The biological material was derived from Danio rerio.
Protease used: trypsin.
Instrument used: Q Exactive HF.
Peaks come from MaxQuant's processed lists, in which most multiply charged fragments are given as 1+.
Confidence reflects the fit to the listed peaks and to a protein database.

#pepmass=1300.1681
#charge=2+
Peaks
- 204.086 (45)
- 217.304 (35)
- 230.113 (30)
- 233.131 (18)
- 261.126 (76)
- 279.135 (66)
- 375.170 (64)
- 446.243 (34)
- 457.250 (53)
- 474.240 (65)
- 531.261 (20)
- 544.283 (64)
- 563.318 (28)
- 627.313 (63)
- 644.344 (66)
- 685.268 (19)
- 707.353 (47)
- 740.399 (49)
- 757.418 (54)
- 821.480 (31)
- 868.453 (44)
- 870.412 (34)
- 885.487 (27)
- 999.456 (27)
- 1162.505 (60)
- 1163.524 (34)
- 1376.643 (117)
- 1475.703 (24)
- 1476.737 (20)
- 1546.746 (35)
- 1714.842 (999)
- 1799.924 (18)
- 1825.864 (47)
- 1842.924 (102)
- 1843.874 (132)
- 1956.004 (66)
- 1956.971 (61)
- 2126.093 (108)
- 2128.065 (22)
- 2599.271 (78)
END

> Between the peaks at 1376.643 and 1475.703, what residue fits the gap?
It works out to 99.060, which fits valine (V) (residue mass 99.068).

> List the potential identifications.
M[Oxidation]LNVGLLQPAAVTIYEYYSPNAR
Conf.: 0.99
Other possibilities: nothing close

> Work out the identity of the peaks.
233.13,a2
261.13,b2
375.17,b3
446.24,a4
457.25,y4
474.24,b4
531.26,b5
544.28,y5
627.31,b6-NH3
644.34,b6
707.35,y6
740.40,b7-NH3
757.42,b7
868.45,b8-NH3
870.41,y7
885.49,b8
999.46,y8
1162.51,y9
1376.64,y11
1475.70,y12
1546.75,y13
1714.84,y15
1825.86,y16-NH3
1842.92,y16
1956.00,y17
2126.09,y19

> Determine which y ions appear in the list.
y4, y5, y6, y7, y8, y9, y11, y12, y13, y15, y16, y17 and y19.

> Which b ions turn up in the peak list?
b2, b3, b4, b5, b6, b7 and b8.